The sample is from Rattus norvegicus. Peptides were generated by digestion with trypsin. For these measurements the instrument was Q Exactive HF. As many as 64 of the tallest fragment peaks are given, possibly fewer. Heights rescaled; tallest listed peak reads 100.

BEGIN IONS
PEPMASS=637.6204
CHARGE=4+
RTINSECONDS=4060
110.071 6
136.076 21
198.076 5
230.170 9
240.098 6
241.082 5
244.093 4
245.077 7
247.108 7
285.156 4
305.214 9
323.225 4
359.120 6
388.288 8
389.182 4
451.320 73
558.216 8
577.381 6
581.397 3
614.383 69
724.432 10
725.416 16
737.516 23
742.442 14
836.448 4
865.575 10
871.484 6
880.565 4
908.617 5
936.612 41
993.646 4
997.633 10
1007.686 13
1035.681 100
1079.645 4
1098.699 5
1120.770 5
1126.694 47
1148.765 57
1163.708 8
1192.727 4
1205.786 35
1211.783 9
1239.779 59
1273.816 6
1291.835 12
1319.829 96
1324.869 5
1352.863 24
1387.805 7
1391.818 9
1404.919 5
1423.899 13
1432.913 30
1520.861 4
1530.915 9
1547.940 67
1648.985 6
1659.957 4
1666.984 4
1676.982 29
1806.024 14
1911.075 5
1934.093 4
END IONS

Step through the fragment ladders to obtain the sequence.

The precursor sits at m/z 637.6204 with charge 4+, so the neutral mass is 2546.452 Da.

Reading from the C-terminal end, the y series starts at water plus a proton (19.018):
y1 451.320: +432.302 = K(+304.21)
y2 614.383: +163.063 = Y
y3 742.442: +128.059 = Q
y4 871.484: +129.042 = E
Final y -> MH+: 1675.98 = a gap (residues unknown)

From a start of one proton (1.007), the b ions read from the N-terminal end:
b1 737.516: +736.509 = K(+304.21) with the terminal +304.21
b2 865.575: +128.059 = Q
b3 936.612: +71.037 = A
b4 1035.681: +99.069 = V
b5 1148.765: +113.084 = L/I
b6 1205.786: +57.021 = G
b7 1319.829: +114.043 = N
b8 1432.913: +113.084 = L/I
b9 1547.940: +115.027 = D
b10 1676.982: +129.042 = E
b11 1806.024: +129.042 = E
b12 1934.093: +128.069 = Q
Subtracting water and the last b ion from MH+: 595.36 = tentatively K(+304.21) + Y, order unknown

Sequence matched: (tmtpro)-K(tmtpro)QAVIGNLDEEQYK(tmtpro) (theoretical mass 2546.453 Da). The steps do not tell L from I, so the letters chosen there are not shown by the ladders.

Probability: 99%
Peak assignments:
ion	m/z
imm. Y	136.076
int. DE	245.077
int. IGN	285.156
intact tag	305.214
y(1)	451.320
y(2)	614.383
y(3)-H2O	724.432
y(3)-NH3	725.416
b(1)	737.516
y(3)	742.442
b(2)	865.575
y(4)	871.484
a(3)	908.617
b(3)	936.612
a(4)	1007.686
b(4)	1035.681
a(5)	1120.770
b(5)	1148.765
b(6)	1205.786
a(7)	1291.835
b(7)	1319.829
a(8)	1404.919
b(8)	1432.913
b(9)-NH3	1530.915
b(9)	1547.940
a(10)	1648.985
b(10)-NH3	1659.957
b(10)	1676.982
b(11)	1806.024
b(12)	1934.093